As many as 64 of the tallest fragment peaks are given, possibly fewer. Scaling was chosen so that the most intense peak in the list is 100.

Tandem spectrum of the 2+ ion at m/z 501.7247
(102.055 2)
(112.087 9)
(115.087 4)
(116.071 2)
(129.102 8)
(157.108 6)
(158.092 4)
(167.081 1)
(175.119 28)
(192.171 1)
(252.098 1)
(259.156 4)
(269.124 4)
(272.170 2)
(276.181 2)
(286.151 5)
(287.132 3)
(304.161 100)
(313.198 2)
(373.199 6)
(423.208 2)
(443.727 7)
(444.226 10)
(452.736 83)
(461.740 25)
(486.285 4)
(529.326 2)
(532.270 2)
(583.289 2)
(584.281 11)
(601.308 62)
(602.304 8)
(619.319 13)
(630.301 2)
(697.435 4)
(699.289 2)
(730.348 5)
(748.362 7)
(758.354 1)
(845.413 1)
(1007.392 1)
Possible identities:
#1 RFS(+79.97)LDER | 0.99
Chemical formula: C39H64N13O16P | Monoisotopic mass: 1001.4332 Da | Precursor error: +1.7 ppm | Share of listed intensity explained: 73% | Cleavages seen: 3 of 6 | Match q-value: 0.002 | Protein match: Lysine-specific demethylase 3B (KDM3B, Q7LBC6) | Protein positions: 796-802 | Neutral mass: 1001.435 Da
Ion assignments:
102.055  immonium E
112.087  immonium R-NH3
157.108  y1-H2O
158.092  y1-NH3
175.119  y1
276.181  a2
286.151  y2-H2O
287.132  y2-NH3
304.161  y2
373.199  b3-H3PO4
452.736  prec-H3PO4(2+)
486.285  b4-H3PO4
532.270  y4
601.308  b5-H3PO4
699.289  b5
730.348  b6-H3PO4
748.362  y6-H3PO4

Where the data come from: Sample species: Homo sapiens. Recorded for this sample: health: multiple myeloma; strain: MM.1S; extract: phosphopeptide enrichment (Fe3+-IMAC). Proteins were cut into peptides with trypsin. Tandem mass spectra were obtained on Q Exactive Plus by means of HCD fragmentation.